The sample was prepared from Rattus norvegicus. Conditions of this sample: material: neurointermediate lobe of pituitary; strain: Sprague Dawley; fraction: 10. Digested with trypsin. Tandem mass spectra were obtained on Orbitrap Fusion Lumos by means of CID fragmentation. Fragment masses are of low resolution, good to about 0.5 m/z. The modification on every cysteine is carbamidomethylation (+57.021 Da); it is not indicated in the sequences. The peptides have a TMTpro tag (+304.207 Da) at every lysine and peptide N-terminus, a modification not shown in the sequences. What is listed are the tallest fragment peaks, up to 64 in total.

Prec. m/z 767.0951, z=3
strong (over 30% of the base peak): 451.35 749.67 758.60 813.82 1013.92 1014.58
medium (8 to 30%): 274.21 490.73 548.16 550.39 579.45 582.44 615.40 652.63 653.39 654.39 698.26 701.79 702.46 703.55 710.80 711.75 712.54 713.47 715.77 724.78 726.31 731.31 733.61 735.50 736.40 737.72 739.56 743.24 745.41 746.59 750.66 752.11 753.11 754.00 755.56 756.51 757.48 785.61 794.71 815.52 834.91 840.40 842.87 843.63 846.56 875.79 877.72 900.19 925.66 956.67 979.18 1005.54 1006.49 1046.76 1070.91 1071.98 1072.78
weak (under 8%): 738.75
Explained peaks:
y2 +VR 274.21
y5 +LLD 615.40
y12++ 743.24
y14++ +AI 834.91
b4 702.46
b5 +I 815.52
b11++ 785.61
b12++ +D 842.87
b15++ +LLD 1013.92
a7 1014.58
b4 isotope 703.55
Suggested sequence: VINAININHEFDLLDVR - 0.95
Modified residues: only the fixed ones | Elemental formula: C97[13C]7H168N26[15N]2O30 | Theoretical neutral mass: 2298.2657 Da | Matched intensity: 26% | Bond coverage: 6 of 16 | Protein match: Beta-1,4-mannosyl-glycoprotein 4-beta-N-acetylglucosaminyltransferase (Mgat3, Q02527) | Protein positions: 212-228 | Protein's organism: Rattus norvegicus